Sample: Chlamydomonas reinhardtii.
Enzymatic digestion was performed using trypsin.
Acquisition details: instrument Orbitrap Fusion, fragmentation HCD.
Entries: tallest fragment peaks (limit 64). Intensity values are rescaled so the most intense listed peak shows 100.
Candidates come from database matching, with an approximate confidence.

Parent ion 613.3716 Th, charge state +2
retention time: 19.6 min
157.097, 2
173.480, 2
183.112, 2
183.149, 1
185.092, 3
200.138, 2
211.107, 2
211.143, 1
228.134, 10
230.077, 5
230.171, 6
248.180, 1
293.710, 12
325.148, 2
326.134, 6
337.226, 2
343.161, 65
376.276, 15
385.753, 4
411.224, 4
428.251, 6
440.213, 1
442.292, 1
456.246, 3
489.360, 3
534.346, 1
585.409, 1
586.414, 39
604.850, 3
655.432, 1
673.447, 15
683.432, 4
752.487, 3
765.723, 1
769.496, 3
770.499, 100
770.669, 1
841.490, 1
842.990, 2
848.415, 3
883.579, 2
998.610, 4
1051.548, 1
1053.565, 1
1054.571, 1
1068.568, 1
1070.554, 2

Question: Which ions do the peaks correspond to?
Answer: internal PS-CO = 157.097, internal LP-CO = 183.149, internal PS = 185.092, a2 = 200.138, b2-NH3 = 211.107, internal LP = 211.143, b2 = 228.134, internal ND = 230.077, whole tag = 230.171, b3-H2O = 325.148, b3-NH3 = 326.134, y4^2 = 337.226, b3 = 343.161, y1 = 376.276, y5^2 = 385.753, a4 = 428.251, internal NDLP = 440.213, y6^2 = 442.292, b4 = 456.246, y2 = 489.360, y3 = 586.414, y4-H2O = 655.432, y4 = 673.447, y5-H2O = 752.487, y5 = 770.499, y6 = 883.579, y7 = 998.610

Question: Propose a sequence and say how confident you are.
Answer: LNDLPSPIK[+229.1629]
Confidence: 0.99

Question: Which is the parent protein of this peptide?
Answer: Hydroxyproline-rich cell wall protein (CHLRE_16g693500v5, A0A2K3CSG2), residues 154 to 162.

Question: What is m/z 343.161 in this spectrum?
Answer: The ion observed at m/z 343.161 is b3. It represents the first 3 residues (LND), charge 1+.